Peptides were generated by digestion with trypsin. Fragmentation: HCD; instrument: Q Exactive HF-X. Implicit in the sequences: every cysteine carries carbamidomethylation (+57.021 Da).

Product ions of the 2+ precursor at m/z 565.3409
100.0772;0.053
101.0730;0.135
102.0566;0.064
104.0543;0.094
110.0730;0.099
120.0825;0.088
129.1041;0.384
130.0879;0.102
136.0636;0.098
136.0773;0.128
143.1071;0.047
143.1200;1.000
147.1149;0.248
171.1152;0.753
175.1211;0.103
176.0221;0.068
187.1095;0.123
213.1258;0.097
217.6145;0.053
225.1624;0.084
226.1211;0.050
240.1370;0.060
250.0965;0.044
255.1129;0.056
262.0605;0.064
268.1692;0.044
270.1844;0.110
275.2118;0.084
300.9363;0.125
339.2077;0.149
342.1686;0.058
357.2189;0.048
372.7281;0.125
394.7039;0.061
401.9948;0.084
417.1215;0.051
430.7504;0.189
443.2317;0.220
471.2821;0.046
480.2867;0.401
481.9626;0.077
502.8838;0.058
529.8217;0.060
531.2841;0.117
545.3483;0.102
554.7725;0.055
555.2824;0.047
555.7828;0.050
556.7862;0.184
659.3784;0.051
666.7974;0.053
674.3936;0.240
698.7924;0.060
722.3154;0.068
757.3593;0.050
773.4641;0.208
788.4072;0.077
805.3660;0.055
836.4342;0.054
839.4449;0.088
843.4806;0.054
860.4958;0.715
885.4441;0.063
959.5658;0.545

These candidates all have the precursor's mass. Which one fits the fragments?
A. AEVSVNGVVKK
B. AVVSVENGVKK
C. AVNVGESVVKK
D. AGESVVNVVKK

The answer is AVVSVENGVKK, option B. Per candidate, the matched b and y ions number 3 for A, 13 for B, 6 for C and 3 for D.

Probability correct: 99%
Annotation:
immonium E: 102.0566
y1-H2O: 129.1041
y1-NH3: 130.0879
a2: 143.1200
y1: 147.1149
b2: 171.1152
internal-VS: 187.1095
b3: 270.1844
y2: 275.2118
b4-H2O: 339.2077
b4: 357.2189
y8++: 430.7504
y9-H2O++: 471.2821
y9++: 480.2867
y10++: 529.8217
y5: 545.3483
y6: 674.3936
y7: 773.4641
y8: 860.4958
y9: 959.5658